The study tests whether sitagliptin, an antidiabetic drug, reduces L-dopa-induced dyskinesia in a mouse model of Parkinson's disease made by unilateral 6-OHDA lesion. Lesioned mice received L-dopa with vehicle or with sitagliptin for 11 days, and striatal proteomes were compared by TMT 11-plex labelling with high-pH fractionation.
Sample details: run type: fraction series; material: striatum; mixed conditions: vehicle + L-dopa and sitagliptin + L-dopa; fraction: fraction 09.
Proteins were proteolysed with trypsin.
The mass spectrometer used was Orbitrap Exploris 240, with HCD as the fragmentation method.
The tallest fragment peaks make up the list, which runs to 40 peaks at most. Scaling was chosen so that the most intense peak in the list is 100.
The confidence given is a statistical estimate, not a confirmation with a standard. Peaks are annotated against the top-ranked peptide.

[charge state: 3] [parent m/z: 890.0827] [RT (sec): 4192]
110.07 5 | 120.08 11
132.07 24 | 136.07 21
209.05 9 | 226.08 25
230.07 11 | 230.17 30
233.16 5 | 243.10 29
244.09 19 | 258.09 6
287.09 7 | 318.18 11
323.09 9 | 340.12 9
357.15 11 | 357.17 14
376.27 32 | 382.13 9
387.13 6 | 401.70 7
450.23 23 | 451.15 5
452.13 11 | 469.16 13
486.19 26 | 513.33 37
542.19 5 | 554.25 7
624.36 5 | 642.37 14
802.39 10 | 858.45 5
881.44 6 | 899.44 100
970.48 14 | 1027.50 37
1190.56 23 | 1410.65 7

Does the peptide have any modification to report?
Yes. Modification list: carbamidomethylation on C18 and a TMT 6/10/11-plex tag on K21.

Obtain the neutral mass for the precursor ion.
Taking the proton mass 1.00728 off the m/z and then multiplying by 3 gives 2667.226 Da.

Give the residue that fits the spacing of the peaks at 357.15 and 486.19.
For a gap of 129.04, the match is glutamate (E), with residue mass 129.04.

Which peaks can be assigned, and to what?
y1 376.27, y2 513.33, y3 642.37, y4 802.39, y4++ 401.70, y5 899.44, y5++ 450.23, y6 970.48, y7 1027.50, y8 1190.56, y10 1410.65, b2 243.10, b3 357.15, b4 486.19, y3-H2O 624.36, y5-H2O 881.44, b2-NH3 226.08, b3-NH3 340.12, b4-NH3 469.16, internal ND 230.07, internal NE 244.09, internal PC[+57.0215] 258.09, internal NDG 287.09, internal IFG 318.18, internal NEI 357.17, internal PC[+57.0215]E 387.13, immonium H 110.07, immonium F 120.08, immonium Y 136.07, whole tag 230.17

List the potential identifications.
NQNEIIFGLNDGYYGAPC[+57.0215]EHK[+229.1629] [very high]

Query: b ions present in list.
b2, b3 and b4.

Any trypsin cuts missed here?
The peptide contains none.

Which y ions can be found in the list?
y1, y2, y3, y4, y5, y6, y7, y8 and y10.

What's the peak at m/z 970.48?
The ion y6 gives the peak at m/z 970.48; it corresponds to the last 6 residues (APCEHK), charge 1+.